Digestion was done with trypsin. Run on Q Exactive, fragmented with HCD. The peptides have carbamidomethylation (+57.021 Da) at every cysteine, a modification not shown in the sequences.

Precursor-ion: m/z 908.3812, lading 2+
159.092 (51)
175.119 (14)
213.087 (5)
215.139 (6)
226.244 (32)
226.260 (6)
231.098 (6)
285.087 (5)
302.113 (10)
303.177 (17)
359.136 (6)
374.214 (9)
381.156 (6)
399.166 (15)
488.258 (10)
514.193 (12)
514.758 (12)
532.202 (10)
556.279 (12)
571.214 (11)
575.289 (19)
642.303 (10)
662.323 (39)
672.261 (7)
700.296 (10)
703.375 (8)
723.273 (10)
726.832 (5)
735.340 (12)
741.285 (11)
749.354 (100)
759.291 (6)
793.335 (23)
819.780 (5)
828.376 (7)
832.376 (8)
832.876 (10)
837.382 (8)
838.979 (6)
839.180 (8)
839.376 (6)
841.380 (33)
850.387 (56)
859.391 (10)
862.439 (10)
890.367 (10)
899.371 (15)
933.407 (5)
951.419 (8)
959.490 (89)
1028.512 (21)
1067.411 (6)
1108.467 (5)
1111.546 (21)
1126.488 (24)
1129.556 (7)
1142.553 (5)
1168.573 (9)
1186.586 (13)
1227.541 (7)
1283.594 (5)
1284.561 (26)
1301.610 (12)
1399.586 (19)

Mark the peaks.
159.092 immonium W | 175.119 y1 | 213.087 b2-H2O | 231.098 b2 | 302.113 int. WD | 303.177 y3 | 359.136 int. WDG | 374.214 y4 | 399.166 b3-H2O | 488.258 y5 | 514.193 b4-H2O | 514.758 y11-H3PO4²⁺ | 532.202 b4 | 571.214 b5-H2O | 575.289 y6 | 662.323 y7 | 672.261 b6-H2O | 700.296 y14²⁺ | 749.354 y8 | 759.291 b7-H3PO4 | 793.335 y15²⁺ | 859.391 p-H3PO4²⁺ | 862.439 y9 | 899.371 p-H2O²⁺ | 959.490 y10 | 1028.512 y11-H3PO4 | 1067.411 b9 | 1126.488 y11 | 1129.556 y12-H3PO4 | 1186.586 y13-H3PO4 | 1227.541 y12 | 1284.561 y13 | 1301.610 y14-H3PO4 | 1399.586 y14

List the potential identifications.
ETWDGTS(+79.97)PISSSNAGAR - 99%